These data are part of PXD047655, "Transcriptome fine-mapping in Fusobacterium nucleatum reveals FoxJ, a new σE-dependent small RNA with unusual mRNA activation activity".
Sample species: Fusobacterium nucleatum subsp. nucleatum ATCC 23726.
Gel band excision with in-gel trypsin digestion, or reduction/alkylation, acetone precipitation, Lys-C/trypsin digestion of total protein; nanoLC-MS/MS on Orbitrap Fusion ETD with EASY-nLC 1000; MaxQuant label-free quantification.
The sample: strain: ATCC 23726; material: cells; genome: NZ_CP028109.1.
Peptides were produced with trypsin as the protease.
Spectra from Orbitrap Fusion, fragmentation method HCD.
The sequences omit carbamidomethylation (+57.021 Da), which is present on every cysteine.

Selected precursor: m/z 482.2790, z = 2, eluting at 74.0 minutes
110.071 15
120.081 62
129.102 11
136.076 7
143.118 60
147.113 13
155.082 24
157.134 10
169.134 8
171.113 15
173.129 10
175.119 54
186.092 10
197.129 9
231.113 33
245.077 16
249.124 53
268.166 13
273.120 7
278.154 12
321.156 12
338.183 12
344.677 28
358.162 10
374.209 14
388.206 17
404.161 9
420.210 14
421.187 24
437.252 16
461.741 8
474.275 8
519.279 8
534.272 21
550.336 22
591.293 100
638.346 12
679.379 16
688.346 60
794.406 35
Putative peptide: IAFLVSGEK, 90%
Chemical formula: C45H74N10O13
Explained intensity: 13%
Source protein: Transcriptional regulator, Fis family (HMPREF0397_0406, D5RB21)
Taxon: Fusobacterium nucleatum
Order not shown by the fragments: I1-L4, S6-E8
What each peak is: 120.081 imm(F) | 129.102 y1-H2O | 147.113 y1 | 157.134 a2 | 420.210 y4 | 519.279 y5
Probably co-isolated: GLDELVYR/2 at m/z 482.76, with 171.113 b2 | 175.119 y1 | 338.183 y2 | 437.252 y3 | 550.336 y4 | 679.379 y5 | 794.406 y6